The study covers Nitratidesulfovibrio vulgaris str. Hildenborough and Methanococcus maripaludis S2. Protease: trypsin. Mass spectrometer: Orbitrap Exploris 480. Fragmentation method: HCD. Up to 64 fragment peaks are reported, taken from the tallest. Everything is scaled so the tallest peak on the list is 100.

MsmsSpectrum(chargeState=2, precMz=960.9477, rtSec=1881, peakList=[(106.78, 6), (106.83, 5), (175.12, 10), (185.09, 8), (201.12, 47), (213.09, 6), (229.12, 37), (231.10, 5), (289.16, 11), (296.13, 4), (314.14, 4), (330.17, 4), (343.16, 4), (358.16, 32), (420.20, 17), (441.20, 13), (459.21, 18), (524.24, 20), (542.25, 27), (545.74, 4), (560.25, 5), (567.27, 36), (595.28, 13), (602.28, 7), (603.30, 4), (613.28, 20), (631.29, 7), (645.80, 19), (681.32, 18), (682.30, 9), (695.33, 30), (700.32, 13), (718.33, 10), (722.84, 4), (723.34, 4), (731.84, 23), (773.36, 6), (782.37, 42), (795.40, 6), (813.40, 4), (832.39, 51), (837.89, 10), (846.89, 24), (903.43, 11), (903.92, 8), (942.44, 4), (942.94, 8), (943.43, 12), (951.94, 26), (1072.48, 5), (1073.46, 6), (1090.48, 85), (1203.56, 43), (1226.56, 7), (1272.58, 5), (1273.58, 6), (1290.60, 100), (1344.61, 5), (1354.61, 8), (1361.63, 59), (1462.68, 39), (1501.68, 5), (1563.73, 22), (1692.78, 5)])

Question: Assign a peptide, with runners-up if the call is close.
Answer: DLETTASIEEHQFMNR
Estimated confidence: high

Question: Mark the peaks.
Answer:
y1: 175.12
a2: 201.12
internal-ET-H2O: 213.09
b2: 229.12
internal-ET: 231.10
y2: 289.16
a3: 330.17
b3: 358.16
y3: 420.20
b4-H2O: 441.20
b4: 459.21
b5-H2O: 542.25
y8++: 545.74
b5: 560.25
y4: 567.27
y9++: 602.28
a6: 603.30
b6-H2O: 613.28
b6: 631.29
y10++: 645.80
y11++: 681.32
y5: 695.33
b7-H2O: 700.32
b7: 718.33
y12-H2O++: 722.84
y12-H2O++ 13C: 723.34
y12++: 731.84
y13-H2O++: 773.36
y13++: 782.37
b8-H2O: 813.40
y6: 832.39
y14-H2O++: 837.89
y14++: 846.89
y15++: 903.43
b9-H2O: 942.44
y7-H2O: 943.43
precursor-H2O++: 951.94
y8-NH3: 1073.46
y8: 1090.48
y9: 1203.56
b11: 1226.56
y10-H2O: 1272.58
y10-NH3: 1273.58
y10: 1290.60
y11-NH3: 1344.61
b12: 1354.61
y11: 1361.63
y12: 1462.68
b13: 1501.68
y13: 1563.73
y14: 1692.78

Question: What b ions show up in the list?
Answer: b2, b3, b4, b5, b6, b7, b11, b12 and b13.